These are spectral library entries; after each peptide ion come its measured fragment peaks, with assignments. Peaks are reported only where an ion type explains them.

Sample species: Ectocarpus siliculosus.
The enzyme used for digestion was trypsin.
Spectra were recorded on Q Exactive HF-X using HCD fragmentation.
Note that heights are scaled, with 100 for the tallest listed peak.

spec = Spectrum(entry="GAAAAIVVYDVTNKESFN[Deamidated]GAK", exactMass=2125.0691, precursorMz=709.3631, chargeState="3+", ms2=[(147.113, 45, "y1"), (200.103, 99, "b3"), (271.140, 64, "b4"), (275.172, 42, "y3"), (342.177, 52, "b5"), (390.199, 85, "y4"), (598.306, 100, "y11 2+"), (737.349, 42, "y13 2+"), (786.881, 54, "y14 2+"), (836.418, 96, "y15 2+"), (1195.604, 78, "y11")])
Assignment confidence: almost certain

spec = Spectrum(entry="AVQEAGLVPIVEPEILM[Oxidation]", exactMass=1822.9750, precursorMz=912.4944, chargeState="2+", ms2=[(166.053, 44, "y1"), (183.149, 15, "internal-PI-CO"), (211.144, 15, "internal-PI"), (215.138, 17, "y2-CH4SO"), (227.103, 28, "internal-EP"), (228.134, 14, "internal-VQ"), (258.109, 18, "internal-QE"), (279.137, 56, "y2"), (299.172, 20, "b3"), (310.211, 12, "internal-LVP"), (329.145, 15, "internal-QEA"), (340.188, 32, "internal-PEI"), (392.219, 12, "y3"), (428.213, 17, "b4"), (439.256, 34, "internal-PIVE"), (453.271, 20, "internal-PEIL"), (482.225, 12, "b5-NH3"), (499.250, 13, "b5"), (556.271, 24, "b6"), (618.316, 100, "y5"), (641.361, 15, "a7"), (665.349, 22, "internal-PIVEPE"), (669.356, 59, "b7"), (747.356, 11, "y6"), (768.423, 29, "b8"), (1056.558, 34, "y9")])
Assignment confidence: almost certain

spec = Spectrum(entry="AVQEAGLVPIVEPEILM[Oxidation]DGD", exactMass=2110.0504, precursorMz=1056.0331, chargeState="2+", ms2=[(211.144, 12, "internal-PI"), (227.102, 14, "internal-EP"), (258.108, 18, "internal-QE"), (261.126, 10, "internal-LM[Oxidation]"), (299.171, 12, "b3"), (329.145, 19, "internal-QEA"), (340.187, 17, "internal-PEI"), (341.217, 11, "internal-AGLV"), (428.212, 20, "b4"), (439.257, 25, "internal-PIVE"), (453.126, 22, "y4"), (482.226, 15, "b5-NH3"), (499.250, 19, "b5"), (556.273, 29, "b6"), (566.207, 18, "y5"), (600.305, 12, "internal-PEILM[Oxidation]"), (641.364, 19, "a7"), (651.346, 14, "b7-H2O"), (652.335, 17, "b7-NH3"), (665.350, 19, "internal-PIVEPE"), (669.356, 85, "b7"), (679.294, 10, "y6"), (715.331, 20, "internal-PEILM[Oxidation]D"), (768.424, 51, "b8"), (841.391, 16, "y8-CH4SO"), (905.391, 100, "y8"), (1034.430, 13, "y9"), (1343.639, 44, "y12")])
Assignment confidence: almost certain

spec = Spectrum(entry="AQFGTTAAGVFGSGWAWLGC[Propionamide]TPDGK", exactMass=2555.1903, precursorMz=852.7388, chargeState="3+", ms2=[(183.077, 9, "b2-NH3"), (200.103, 29, "b2"), (204.134, 20, "y2"), (258.123, 10, "internal-WA"), (398.201, 10, "y4-H2O"), (416.213, 74, "y4"), (517.262, 22, "y5"), (588.268, 8, "b6-H2O"), (606.282, 7, "b6"), (659.315, 7, "b7-H2O"), (677.320, 9, "b7"), (691.306, 15, "y6"), (730.341, 10, "b8-H2O"), (748.329, 100, "y7"), (805.380, 8, "b9"), (861.411, 48, "y8"), (886.444, 10, "b10-H2O"), (887.435, 8, "b10-NH3"), (904.451, 18, "b10"), (1047.493, 42, "y9"), (1118.529, 26, "y10"), (1234.586, 8, "b14-H2O"), (1252.589, 8, "b14"), (1509.703, 8, "b16")])
Assignment confidence: highly likely